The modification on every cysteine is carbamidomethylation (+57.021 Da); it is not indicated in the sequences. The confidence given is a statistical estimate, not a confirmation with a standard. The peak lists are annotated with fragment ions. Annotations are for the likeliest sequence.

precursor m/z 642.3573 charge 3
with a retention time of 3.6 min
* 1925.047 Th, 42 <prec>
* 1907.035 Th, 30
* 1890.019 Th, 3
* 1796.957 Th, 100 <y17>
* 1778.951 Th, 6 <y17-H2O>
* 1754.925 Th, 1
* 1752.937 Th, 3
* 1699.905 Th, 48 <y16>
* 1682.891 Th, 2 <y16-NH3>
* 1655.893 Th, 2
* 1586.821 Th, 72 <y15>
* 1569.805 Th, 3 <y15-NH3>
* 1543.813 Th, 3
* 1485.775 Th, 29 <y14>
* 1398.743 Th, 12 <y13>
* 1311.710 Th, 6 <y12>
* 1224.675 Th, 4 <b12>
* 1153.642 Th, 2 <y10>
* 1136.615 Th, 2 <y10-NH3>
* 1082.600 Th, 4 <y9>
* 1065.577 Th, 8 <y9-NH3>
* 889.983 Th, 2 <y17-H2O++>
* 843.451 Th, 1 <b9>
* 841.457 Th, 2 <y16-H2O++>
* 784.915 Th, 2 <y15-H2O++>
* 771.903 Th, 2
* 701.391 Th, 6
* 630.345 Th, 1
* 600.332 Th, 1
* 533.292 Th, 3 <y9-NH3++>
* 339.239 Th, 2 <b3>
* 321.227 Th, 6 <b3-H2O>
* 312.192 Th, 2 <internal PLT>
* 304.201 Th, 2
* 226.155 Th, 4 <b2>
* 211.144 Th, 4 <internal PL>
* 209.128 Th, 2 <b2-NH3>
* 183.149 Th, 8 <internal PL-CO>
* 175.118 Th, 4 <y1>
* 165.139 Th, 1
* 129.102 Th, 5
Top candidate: KPLTSSSAAPQRPISTQR
Estimated probability: 99%
Modified residues: none | Molecular formula: C81H141N27O27 | Calculated mass: 1924.0490 Da | Mass error: +0.5 ppm | Matched intensity: 87% | Backbone bonds with an ion: 10 of 17 | Residues the ladder does not order: S7-A8, P10-R12, P13-Q17

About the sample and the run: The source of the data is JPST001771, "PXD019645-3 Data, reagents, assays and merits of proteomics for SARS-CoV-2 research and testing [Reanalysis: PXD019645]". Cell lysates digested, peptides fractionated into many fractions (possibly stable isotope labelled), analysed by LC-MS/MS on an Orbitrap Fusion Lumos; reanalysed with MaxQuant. Sample details: material: cells. Cleaved with trypsin. MS used: Orbitrap Fusion Lumos.